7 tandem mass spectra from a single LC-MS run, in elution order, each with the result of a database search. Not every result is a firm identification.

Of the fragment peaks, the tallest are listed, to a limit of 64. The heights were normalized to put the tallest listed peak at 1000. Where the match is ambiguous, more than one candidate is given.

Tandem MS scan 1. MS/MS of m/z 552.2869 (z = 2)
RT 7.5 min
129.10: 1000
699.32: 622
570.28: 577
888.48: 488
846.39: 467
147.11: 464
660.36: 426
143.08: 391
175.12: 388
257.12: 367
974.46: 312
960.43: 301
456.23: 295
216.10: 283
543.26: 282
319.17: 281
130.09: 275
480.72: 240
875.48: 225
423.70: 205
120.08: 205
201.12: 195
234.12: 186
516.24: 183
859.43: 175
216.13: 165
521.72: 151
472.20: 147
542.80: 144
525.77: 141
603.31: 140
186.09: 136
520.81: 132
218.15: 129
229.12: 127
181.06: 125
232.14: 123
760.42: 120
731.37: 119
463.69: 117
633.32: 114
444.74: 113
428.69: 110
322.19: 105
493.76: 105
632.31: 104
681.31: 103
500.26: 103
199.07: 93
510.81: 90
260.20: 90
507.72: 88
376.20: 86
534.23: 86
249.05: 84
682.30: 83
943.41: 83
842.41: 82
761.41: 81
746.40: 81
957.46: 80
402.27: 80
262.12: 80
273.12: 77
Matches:
#1 SQGADKDLAAK	0.99
Matched peaks:
129.10: 1000 "y1-H2O"
699.32: 622 "?"
570.28: 577 "?"
888.48: 488 "y9"
846.39: 467 "?"
147.11: 464 "y1"
660.36: 426 "?"
143.08: 391 "?"
175.12: 388 "?"
257.12: 367 "?"
974.46: 312 "?"
960.43: 301 "?"
456.23: 295 "?"
216.10: 283 "b2"
543.26: 282 "?"
319.17: 281 "?"
130.09: 275 "y1-NH3"
480.72: 240 "?"
875.48: 225 "?"
423.70: 205 "?"
120.08: 205 "?"
201.12: 195 "y2-NH3"
234.12: 186 "?"
516.24: 183 "?"
859.43: 175 "?"
216.13: 165 "?"
521.72: 151 "?"
472.20: 147 "?"
542.80: 144 "?"
525.77: 141 "?"
603.31: 140 "?"
186.09: 136 "?"
520.81: 132 "?"
218.15: 129 "y2"
229.12: 127 "?"
181.06: 125 "?"
232.14: 123 "?"
760.42: 120 "y7"
731.37: 119 "?"
463.69: 117 "?"
633.32: 114 "?"
444.74: 113 "y9(2+)"
428.69: 110 "?"
322.19: 105 "?"
493.76: 105 "?"
632.31: 104 "?"
681.31: 103 "?"
500.26: 103 "?"
199.07: 93 "b2-NH3"
510.81: 90 "?"
260.20: 90 "?"
507.72: 88 "?"
376.20: 86 "?"
534.23: 86 "?"
249.05: 84 "?"
682.30: 83 "?"
943.41: 83 "?"
842.41: 82 "?"
761.41: 81 "?"
746.40: 81 "?"
957.46: 80 "?"
402.27: 80 "y4"
262.12: 80 "?"
273.12: 77 "b3"
Another precursor seems to contribute: AANFENHSGR (2+), giving b2 143.08, y1 175.12, y2 232.14, b3 257.12, y3 319.17, y4 456.23, y5 570.28, y6 699.32, y7 846.39, y8 960.43

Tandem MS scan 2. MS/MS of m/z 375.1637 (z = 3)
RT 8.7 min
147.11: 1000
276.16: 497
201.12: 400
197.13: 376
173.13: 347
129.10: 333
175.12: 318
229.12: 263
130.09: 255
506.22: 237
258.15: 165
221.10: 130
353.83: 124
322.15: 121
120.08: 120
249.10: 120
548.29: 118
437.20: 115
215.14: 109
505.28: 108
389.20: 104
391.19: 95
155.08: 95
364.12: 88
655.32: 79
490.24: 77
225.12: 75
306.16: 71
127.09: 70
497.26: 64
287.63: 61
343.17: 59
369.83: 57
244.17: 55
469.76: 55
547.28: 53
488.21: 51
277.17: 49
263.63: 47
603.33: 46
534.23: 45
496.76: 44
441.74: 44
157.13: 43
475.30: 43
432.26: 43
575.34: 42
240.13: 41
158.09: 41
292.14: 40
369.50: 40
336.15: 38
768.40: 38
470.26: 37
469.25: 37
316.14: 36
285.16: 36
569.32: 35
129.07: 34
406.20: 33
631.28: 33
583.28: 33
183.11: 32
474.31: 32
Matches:
#1 (-17.03)-QHDLGHM(+15.99)MR	0.65
#2 (-17.03)-QHDLGHMM(+15.99)R	0.25
Same sequence; the site is what is uncertain.
Matched peaks for the first candidate:
147.11: 1000 "?"
276.16: 497 "?"
201.12: 400 "?"
197.13: 376 "?"
173.13: 347 "?"
129.10: 333 "?"
175.12: 318 "y1"
229.12: 263 "?"
130.09: 255 "?"
506.22: 237 "?"
258.15: 165 "?"
221.10: 130 "a2"
353.83: 124 "prec-CH4SO(3+)"
322.15: 121 "?"
120.08: 120 "?"
249.10: 120 "b2"
548.29: 118 "?"
437.20: 115 "?"
215.14: 109 "?"
505.28: 108 "?"
389.20: 104 "y3-CH4SO"
391.19: 95 "?"
155.08: 95 "?"
364.12: 88 "b3"
655.32: 79 "?"
490.24: 77 "?"
225.12: 75 "?"
306.16: 71 "y2"
127.09: 70 "?"
497.26: 64 "?"
287.63: 61 "?"
343.17: 59 "?"
369.83: 57 "?"
244.17: 55 "?"
469.76: 55 "?"
547.28: 53 "?"
488.21: 51 "?"
277.17: 49 "?"
263.63: 47 "?"
603.33: 46 "?"
534.23: 45 "b5"
496.76: 44 "?"
441.74: 44 "?"
157.13: 43 "?"
475.30: 43 "?"
432.26: 43 "?"
575.34: 42 "?"
240.13: 41 "?"
158.09: 41 "y1-NH3"
292.14: 40 "?"
369.50: 40 "?"
336.15: 38 "b6(2+)"
768.40: 38 "?"
470.26: 37 "?"
469.25: 37 "?"
316.14: 36 "?"
285.16: 36 "?"
569.32: 35 "?"
129.07: 34 "?"
406.20: 33 "?"
631.28: 33 "?"
583.28: 33 "y5-CH4SO"
183.11: 32 "?"
474.31: 32 "?"

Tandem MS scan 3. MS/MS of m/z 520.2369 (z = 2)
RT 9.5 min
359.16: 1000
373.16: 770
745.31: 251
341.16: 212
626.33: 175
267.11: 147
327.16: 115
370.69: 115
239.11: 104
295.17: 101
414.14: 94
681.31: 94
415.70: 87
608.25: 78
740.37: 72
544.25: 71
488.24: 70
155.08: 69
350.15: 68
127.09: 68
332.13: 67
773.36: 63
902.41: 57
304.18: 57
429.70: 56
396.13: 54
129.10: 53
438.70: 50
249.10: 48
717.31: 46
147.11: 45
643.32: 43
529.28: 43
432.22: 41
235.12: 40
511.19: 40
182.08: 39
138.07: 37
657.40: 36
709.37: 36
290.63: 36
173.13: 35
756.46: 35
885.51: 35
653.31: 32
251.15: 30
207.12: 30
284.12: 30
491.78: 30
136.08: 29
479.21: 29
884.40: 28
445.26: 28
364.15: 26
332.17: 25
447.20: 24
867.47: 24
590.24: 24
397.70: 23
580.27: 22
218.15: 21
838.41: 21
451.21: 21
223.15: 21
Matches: unknown

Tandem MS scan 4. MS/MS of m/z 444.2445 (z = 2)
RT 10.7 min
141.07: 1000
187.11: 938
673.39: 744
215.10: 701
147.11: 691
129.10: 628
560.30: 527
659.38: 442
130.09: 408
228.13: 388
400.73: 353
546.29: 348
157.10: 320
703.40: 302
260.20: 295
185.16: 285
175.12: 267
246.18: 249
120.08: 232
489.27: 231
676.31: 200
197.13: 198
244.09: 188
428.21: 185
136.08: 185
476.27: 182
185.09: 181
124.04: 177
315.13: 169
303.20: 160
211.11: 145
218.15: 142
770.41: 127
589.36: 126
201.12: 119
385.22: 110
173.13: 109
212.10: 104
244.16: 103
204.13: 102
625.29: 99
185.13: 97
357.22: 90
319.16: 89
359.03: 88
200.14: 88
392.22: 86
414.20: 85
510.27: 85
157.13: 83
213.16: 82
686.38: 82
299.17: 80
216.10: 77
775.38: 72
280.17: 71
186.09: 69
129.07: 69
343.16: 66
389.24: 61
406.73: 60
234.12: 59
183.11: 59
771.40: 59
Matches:
#1 SPNLSEIK	0.99
Matched peaks:
141.07: 1000 "?"
187.11: 938 "?"
673.39: 744 "?"
215.10: 701 "?"
147.11: 691 "y1"
129.10: 628 "y1-H2O"
560.30: 527 "?"
659.38: 442 "?"
130.09: 408 "y1-NH3"
228.13: 388 "?"
400.73: 353 "y7(2+)"
546.29: 348 "?"
157.10: 320 "a2"
703.40: 302 "y6"
260.20: 295 "y2"
185.16: 285 "?"
175.12: 267 "?"
246.18: 249 "?"
120.08: 232 "?"
489.27: 231 "?"
676.31: 200 "?"
197.13: 198 "?"
244.09: 188 "?"
428.21: 185 "?"
136.08: 185 "?"
476.27: 182 "y4"
185.09: 181 "b2"
124.04: 177 "?"
315.13: 169 "?"
303.20: 160 "?"
211.11: 145 "?"
218.15: 142 "?"
770.41: 127 "?"
589.36: 126 "y5"
201.12: 119 "?"
385.22: 110 "?"
173.13: 109 "?"
212.10: 104 "?"
244.16: 103 "?"
204.13: 102 "?"
625.29: 99 "?"
185.13: 97 "?"
357.22: 90 "?"
319.16: 89 "?"
359.03: 88 "?"
200.14: 88 "?"
392.22: 86 "y7-NH3(2+)"
414.20: 85 "?"
510.27: 85 "?"
157.13: 83 "?"
213.16: 82 "?"
686.38: 82 "?"
299.17: 80 "?"
216.10: 77 "?"
775.38: 72 "?"
280.17: 71 "?"
186.09: 69 "?"
129.07: 69 "?"
343.16: 66 "?"
389.24: 61 "y3"
406.73: 60 "?"
234.12: 59 "?"
183.11: 59 "?"
771.40: 59 "?"
Another precursor seems to contribute: VQIGADGVK (2+), giving b2 228.13, y2 246.18, y3 303.20, y5 489.27, y6 546.29, y7 659.38

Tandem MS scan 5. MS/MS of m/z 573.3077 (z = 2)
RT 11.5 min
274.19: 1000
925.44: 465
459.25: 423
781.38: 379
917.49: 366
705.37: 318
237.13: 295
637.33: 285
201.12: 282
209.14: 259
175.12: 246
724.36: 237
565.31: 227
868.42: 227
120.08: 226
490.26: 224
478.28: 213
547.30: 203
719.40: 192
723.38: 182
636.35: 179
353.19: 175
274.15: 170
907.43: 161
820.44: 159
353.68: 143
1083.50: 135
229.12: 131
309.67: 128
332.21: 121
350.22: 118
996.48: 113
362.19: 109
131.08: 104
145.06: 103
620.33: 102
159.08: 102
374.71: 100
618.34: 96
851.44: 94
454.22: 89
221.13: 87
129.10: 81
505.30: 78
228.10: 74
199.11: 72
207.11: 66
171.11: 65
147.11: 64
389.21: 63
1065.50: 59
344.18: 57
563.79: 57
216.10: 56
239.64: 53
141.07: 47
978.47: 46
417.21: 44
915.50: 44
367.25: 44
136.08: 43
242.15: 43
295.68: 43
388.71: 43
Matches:
#1 VEPTVDTSGIK	0.99
Matched peaks:
274.19: 1000 "?"
925.44: 465 "?"
459.25: 423 "y9(2+)"
781.38: 379 "?"
917.49: 366 "y9"
705.37: 318 "?"
237.13: 295 "?"
637.33: 285 "?"
201.12: 282 "a2"
209.14: 259 "?"
175.12: 246 "?"
724.36: 237 "?"
565.31: 227 "?"
868.42: 227 "b9-H2O"
120.08: 226 "?"
490.26: 224 "?"
478.28: 213 "?"
547.30: 203 "?"
719.40: 192 "y7"
723.38: 182 "?"
636.35: 179 "?"
353.19: 175 "?"
274.15: 170 "?"
907.43: 161 "?"
820.44: 159 "y8"
353.68: 143 "?"
1083.50: 135 "?"
229.12: 131 "b2"
309.67: 128 "?"
332.21: 121 "?"
350.22: 118 "?"
996.48: 113 "?"
362.19: 109 "?"
131.08: 104 "?"
145.06: 103 "?"
620.33: 102 "y6"
159.08: 102 "?"
374.71: 100 "?"
618.34: 96 "?"
851.44: 94 "?"
454.22: 89 "?"
221.13: 87 "?"
129.10: 81 "y1-H2O"
505.30: 78 "y5"
228.10: 74 "?"
199.11: 72 "?"
207.11: 66 "?"
171.11: 65 "?"
147.11: 64 "y1"
389.21: 63 "?"
1065.50: 59 "?"
344.18: 57 "?"
563.79: 57 "?"
216.10: 56 "?"
239.64: 53 "?"
141.07: 47 "?"
978.47: 46 "?"
417.21: 44 "?"
915.50: 44 "?"
367.25: 44 "?"
136.08: 43 "?"
242.15: 43 "?"
295.68: 43 "?"
388.71: 43 "?"
Another precursor seems to contribute: HVLQSASAGSGSFTDVR (3+), giving y1 175.12, b2 237.13, y2 274.19, b3 350.22, y3 389.21, b4 478.28, y4 490.26, b5 565.31, b6 636.35, y5 637.33, b7 723.38, y6 724.36, y7 781.38, b9 851.44, y9 925.44, y10 996.48

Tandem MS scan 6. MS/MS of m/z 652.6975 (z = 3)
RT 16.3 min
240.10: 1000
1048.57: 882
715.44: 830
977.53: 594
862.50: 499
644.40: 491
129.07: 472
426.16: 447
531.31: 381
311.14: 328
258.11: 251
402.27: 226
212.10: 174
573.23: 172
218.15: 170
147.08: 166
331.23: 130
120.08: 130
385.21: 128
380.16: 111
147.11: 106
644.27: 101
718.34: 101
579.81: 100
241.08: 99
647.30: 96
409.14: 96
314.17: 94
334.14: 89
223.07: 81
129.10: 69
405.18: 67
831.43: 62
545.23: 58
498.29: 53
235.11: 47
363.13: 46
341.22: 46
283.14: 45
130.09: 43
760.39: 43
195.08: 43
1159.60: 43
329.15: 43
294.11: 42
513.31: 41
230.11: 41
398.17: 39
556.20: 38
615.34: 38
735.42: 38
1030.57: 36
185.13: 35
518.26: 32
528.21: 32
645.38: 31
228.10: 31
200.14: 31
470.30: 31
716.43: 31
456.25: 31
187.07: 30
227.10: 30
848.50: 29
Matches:
#1 LPETLADSPALLHLGSPPK	0.60
Matched peaks:
240.10: 1000 "?"
1048.57: 882 "?"
715.44: 830 "?"
977.53: 594 "?"
862.50: 499 "?"
644.40: 491 "?"
129.07: 472 "?"
426.16: 447 "?"
531.31: 381 "?"
311.14: 328 "?"
258.11: 251 "?"
402.27: 226 "?"
212.10: 174 "?"
573.23: 172 "?"
218.15: 170 "?"
147.08: 166 "?"
331.23: 130 "?"
120.08: 130 "?"
385.21: 128 "?"
380.16: 111 "?"
147.11: 106 "y1"
644.27: 101 "?"
718.34: 101 "?"
579.81: 100 "?"
241.08: 99 "?"
647.30: 96 "?"
409.14: 96 "?"
314.17: 94 "?"
334.14: 89 "?"
223.07: 81 "?"
129.10: 69 "y1-H2O"
405.18: 67 "?"
831.43: 62 "?"
545.23: 58 "?"
498.29: 53 "?"
235.11: 47 "?"
363.13: 46 "?"
341.22: 46 "y3"
283.14: 45 "?"
130.09: 43 "y1-NH3"
760.39: 43 "?"
195.08: 43 "?"
1159.60: 43 "?"
329.15: 43 "?"
294.11: 42 "?"
513.31: 41 "?"
230.11: 41 "?"
398.17: 39 "?"
556.20: 38 "?"
615.34: 38 "?"
735.42: 38 "y7"
1030.57: 36 "?"
185.13: 35 "?"
518.26: 32 "?"
528.21: 32 "?"
645.38: 31 "?"
228.10: 31 "?"
200.14: 31 "?"
470.30: 31 "?"
716.43: 31 "?"
456.25: 31 "?"
187.07: 30 "?"
227.10: 30 "?"
848.50: 29 "y8"
Another precursor seems to contribute: EQADFAIEALAK (2+), giving y2 218.15, b2 258.11, b3 329.15, y3 331.23, y4 402.27, y5 531.31, y6 644.40, y7 715.44, y8 862.50, y9 977.53, y10 1048.57

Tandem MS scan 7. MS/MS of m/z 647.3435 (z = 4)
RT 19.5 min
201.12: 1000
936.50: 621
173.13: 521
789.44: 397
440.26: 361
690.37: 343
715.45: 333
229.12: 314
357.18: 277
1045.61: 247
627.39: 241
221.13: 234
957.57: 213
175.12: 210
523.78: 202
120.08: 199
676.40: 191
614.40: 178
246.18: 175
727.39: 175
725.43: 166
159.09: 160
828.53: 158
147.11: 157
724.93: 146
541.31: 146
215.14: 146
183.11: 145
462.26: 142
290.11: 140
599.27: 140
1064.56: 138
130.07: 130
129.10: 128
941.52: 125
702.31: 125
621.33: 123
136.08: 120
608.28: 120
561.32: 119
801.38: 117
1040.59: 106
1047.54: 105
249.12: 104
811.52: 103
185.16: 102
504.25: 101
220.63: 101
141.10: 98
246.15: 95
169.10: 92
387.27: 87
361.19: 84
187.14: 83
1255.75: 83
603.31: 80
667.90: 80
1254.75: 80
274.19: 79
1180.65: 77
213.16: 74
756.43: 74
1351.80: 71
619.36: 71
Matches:
#1 SIPPYNTEVTETTIVITWTPAPR	0.90
Matched peaks:
201.12: 1000 "b2"
936.50: 621 "?"
173.13: 521 "a2"
789.44: 397 "?"
440.26: 361 "y4"
690.37: 343 "?"
715.45: 333 "?"
229.12: 314 "?"
357.18: 277 "?"
1045.61: 247 "?"
627.39: 241 "?"
221.13: 234 "?"
957.57: 213 "?"
175.12: 210 "y1"
523.78: 202 "?"
120.08: 199 "?"
676.40: 191 "?"
614.40: 178 "?"
246.18: 175 "?"
727.39: 175 "y6"
725.43: 166 "?"
159.09: 160 "imm W"
828.53: 158 "?"
147.11: 157 "?"
724.93: 146 "?"
541.31: 146 "y5"
215.14: 146 "?"
183.11: 145 "b2-H2O"
462.26: 142 "y8-H2O(2+)"
290.11: 140 "?"
599.27: 140 "?"
1064.56: 138 "?"
130.07: 130 "?"
129.10: 128 "?"
941.52: 125 "y8"
702.31: 125 "?"
621.33: 123 "?"
136.08: 120 "imm Y"
608.28: 120 "?"
561.32: 119 "?"
801.38: 117 "?"
1040.59: 106 "y9"
1047.54: 105 "?"
249.12: 104 "?"
811.52: 103 "?"
185.16: 102 "?"
504.25: 101 "?"
220.63: 101 "y4(2+)"
141.10: 98 "?"
246.15: 95 "?"
169.10: 92 "?"
387.27: 87 "?"
361.19: 84 "?"
187.14: 83 "?"
1255.75: 83 "?"
603.31: 80 "?"
667.90: 80 "?"
1254.75: 80 "?"
274.19: 79 "?"
1180.65: 77 "?"
213.16: 74 "?"
756.43: 74 "?"
1351.80: 71 "?"
619.36: 71 "y11-NH3(2+)"
Another precursor seems to contribute: DLQFVEVTDVK (2+), giving y1 147.11, b2 229.12, y2 246.18, b3 357.18, b4 504.25, y5 561.32, y6 690.37, y7 789.44, y8 936.50, y9 1064.56

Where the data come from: Single run from the rat cardiomyoblast cell line H9c2, labelled GA. Sample details: strain: H9c2. The peptides result from digestion with trypsin. Ion dissociation was performed by HCD.